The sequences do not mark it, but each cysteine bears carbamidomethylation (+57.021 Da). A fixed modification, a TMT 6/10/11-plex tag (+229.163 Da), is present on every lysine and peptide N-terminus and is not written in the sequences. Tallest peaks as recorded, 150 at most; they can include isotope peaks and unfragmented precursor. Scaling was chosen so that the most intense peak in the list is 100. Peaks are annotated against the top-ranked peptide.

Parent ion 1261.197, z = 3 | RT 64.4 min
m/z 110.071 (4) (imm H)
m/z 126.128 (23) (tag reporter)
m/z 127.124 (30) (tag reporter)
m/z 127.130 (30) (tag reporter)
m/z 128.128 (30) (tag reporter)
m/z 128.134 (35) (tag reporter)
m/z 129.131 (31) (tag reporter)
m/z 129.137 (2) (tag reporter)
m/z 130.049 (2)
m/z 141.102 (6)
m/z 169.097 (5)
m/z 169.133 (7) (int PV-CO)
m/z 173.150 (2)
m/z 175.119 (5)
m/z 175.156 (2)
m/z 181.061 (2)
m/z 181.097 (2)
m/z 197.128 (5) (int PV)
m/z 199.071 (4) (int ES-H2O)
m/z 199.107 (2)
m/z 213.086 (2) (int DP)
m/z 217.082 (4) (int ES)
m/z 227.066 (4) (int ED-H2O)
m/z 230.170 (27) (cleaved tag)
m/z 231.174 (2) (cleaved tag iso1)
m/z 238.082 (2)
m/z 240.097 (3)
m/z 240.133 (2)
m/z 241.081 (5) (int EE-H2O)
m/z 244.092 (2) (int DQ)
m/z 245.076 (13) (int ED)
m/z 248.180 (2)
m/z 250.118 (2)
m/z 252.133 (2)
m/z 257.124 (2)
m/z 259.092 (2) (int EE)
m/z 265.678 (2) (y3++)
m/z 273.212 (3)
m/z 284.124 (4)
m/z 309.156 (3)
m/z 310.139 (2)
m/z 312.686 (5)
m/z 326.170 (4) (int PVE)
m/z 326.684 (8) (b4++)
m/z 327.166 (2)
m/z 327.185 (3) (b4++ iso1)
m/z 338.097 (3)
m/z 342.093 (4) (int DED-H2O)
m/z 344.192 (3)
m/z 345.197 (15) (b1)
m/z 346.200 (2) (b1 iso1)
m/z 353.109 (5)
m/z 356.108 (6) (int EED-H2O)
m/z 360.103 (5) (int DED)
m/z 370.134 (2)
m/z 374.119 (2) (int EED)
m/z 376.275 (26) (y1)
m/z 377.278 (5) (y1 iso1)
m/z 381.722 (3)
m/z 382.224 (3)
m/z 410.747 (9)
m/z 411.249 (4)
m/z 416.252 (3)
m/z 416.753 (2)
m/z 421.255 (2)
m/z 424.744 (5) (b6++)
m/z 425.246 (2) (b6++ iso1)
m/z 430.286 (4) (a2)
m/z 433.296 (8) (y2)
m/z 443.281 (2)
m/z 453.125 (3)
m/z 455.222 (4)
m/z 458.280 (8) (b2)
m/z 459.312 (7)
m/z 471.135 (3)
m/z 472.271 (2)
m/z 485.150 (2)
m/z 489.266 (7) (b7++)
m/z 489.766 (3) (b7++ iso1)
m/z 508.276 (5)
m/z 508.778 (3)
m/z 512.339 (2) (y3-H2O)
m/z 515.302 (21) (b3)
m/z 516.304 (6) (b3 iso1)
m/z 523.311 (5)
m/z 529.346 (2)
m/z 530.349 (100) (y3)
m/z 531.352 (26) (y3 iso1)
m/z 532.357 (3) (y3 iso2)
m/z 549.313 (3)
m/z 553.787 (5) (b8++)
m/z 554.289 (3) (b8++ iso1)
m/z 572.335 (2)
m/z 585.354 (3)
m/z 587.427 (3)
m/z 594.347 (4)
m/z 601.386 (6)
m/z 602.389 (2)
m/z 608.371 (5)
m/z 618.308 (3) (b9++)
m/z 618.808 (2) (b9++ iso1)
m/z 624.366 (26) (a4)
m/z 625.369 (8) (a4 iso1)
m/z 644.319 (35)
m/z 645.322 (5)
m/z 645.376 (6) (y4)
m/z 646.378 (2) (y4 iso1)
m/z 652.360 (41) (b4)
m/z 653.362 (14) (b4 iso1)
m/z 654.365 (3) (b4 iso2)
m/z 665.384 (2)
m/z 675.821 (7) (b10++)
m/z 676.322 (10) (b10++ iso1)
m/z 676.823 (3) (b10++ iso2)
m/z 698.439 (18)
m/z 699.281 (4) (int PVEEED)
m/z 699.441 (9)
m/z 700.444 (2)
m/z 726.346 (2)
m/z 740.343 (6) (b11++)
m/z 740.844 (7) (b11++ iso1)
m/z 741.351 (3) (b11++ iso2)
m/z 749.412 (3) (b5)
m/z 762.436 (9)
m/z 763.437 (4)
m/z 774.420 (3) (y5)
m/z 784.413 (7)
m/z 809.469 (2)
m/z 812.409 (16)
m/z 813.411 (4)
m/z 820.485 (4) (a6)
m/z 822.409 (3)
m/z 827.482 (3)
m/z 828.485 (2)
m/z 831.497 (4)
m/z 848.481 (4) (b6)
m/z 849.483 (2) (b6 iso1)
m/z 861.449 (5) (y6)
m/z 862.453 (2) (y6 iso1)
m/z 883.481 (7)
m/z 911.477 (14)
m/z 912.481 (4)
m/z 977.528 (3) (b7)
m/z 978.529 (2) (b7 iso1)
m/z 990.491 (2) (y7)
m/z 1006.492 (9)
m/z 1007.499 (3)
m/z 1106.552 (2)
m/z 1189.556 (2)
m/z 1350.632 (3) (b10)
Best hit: DLGHPVEEEDELES(ph)GDQEDEDDESEDPGK
Match confidence: 0.98
Mods: phosphorylation on S14 | Molecular formula: C145[13C]8H232N35[15N]2O72P | Monoisotopic mass: 3780.5577 Da | Cleavages seen: 18 of 28 | Source protein: General vesicular transport factor p115 (USO1, O60763) | Neutral mass: 3780.569 Da | Residues whose order the peaks leave open: L12-D22

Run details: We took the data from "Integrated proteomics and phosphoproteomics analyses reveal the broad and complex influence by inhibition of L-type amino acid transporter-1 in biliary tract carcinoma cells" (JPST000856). In terms of species, the sample is from Homo sapiens. Sample conditions: strain: KKU-055; material: biliary tract cancer cells; extract: IMAC phosphopeptide enrichment. Proteins were digested with trypsin. Acquisition was done on Q Exactive.